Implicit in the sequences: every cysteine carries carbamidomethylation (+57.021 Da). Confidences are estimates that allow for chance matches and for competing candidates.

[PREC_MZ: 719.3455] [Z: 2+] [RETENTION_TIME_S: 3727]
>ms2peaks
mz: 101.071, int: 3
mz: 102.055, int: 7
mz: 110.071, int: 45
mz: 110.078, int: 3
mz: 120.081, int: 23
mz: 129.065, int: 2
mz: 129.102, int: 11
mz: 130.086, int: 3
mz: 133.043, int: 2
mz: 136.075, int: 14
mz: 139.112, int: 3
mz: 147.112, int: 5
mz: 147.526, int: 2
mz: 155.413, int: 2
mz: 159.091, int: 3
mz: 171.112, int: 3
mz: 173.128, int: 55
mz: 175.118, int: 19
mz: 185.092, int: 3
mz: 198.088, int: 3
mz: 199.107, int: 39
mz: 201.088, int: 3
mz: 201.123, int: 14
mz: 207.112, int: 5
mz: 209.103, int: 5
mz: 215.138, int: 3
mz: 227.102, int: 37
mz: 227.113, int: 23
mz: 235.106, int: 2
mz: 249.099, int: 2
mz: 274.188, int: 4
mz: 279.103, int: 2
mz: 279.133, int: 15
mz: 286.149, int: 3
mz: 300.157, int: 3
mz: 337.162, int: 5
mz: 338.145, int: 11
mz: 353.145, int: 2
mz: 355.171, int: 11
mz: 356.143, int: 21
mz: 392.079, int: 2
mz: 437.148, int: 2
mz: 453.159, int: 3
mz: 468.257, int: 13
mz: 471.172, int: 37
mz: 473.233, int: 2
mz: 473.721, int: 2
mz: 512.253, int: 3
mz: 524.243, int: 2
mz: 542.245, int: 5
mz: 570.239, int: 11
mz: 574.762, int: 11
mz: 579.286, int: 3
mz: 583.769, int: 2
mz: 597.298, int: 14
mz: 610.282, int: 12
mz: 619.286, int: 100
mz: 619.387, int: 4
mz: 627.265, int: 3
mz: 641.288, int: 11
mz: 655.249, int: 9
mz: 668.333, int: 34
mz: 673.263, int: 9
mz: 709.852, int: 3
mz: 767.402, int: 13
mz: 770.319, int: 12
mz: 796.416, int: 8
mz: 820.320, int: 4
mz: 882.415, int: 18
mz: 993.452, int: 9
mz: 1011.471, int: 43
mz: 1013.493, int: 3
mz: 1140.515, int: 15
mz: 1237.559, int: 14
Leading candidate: SLPEEDVAEIQHA
Match confidence: 99%
Modified residues: none
Molecular formula: C61H96N16O24
Error: -1.3 ppm
Bonds covered: 9 of 12
Source protein: H/ACA ribonucleoprotein complex subunit DKC1 (DKC1, O60832)
Location: 21-33
Species: Homo sapiens
Observed mass: 1436.676 Da
Order not shown by the fragments: S1-L2, E5-D6, H12-A13
Annotated peaks: y2 at 227.113, y3 at 355.171, y4 at 468.257, y5 at 597.298, y6 at 668.333, y7 at 767.402, y9 at 1011.471, y10 at 1140.515, y11 at 1237.559, y11^2+ at 619.286, b2 at 201.123, y2-H2O at 209.103, y3-H2O at 337.162, y3-NH3 at 338.145, y5-H2O at 579.286, y9-H2O at 993.452, y11-H2O^2+ at 610.282, a2 at 173.128, VA internal at 171.112, PE-CO internal at 199.107, AE internal at 201.088, PE internal at 227.102, VAE internal at 300.157, PEE internal at 356.143, PEED internal at 471.172, PEEDV internal at 570.239, imm Q at 101.071, imm E at 102.055, imm H at 110.071

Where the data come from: The sample derives from Homo sapiens. Sample conditions: strain: K562; treatment: none (nuclear proteome); extract: nuclear extract, FASP digest; method: label-free, SAX fractionation; fraction: SAX pH 4. Fragmentation was done with HCD.